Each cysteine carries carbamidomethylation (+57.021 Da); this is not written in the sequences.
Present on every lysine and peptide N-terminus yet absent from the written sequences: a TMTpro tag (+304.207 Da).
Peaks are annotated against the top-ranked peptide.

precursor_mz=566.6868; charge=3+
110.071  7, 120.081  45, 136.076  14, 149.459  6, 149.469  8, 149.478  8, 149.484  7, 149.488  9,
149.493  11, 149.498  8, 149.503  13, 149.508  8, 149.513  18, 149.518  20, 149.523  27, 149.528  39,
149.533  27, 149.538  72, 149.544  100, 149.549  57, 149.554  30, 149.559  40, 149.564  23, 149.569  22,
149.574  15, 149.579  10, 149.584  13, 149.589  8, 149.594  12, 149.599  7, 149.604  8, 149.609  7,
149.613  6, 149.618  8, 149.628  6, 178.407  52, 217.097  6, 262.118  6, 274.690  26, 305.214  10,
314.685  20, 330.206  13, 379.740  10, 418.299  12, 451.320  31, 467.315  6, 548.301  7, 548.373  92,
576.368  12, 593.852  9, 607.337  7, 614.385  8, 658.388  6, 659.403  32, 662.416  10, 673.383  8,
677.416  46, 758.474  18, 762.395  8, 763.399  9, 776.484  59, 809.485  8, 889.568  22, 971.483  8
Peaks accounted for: 120.081: imm F | 274.690: y_2++ | 305.214: tag ion | 418.299: b_1 | 451.320: y_1 | 548.373: y_2 | 576.368: b_3 | 659.403: b_4-H2O | 662.416: y_3 | 677.416: b_4 | 758.474: b_5-H2O | 776.484: b_5 | 809.485: y_4 | 889.568: b_6
Hits:
  LSATVIFNPK - confident
Modified residues: only the fixed ones; Theoretical neutral mass: 1697.0373 Da; Precursor mass error: +0.8 ppm; Matched intensity: 33%; Cleavages seen: 8 of 9

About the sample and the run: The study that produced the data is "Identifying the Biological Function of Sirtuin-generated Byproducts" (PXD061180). The sample was obtained from Homo sapiens. Sample conditions: strain: HCT116; material: cell lysate; extract: soluble fraction after 48-58 °C heat gradient; multiplexed treatments: water control, O-acetyl-ADP-ribose, ADP-ribose, nicotinamide, NAD, AMP (1 mM each). Proteolysis was carried out with trypsin. The spectra come from Orbitrap Fusion Lumos, and fragmentation was by HCD.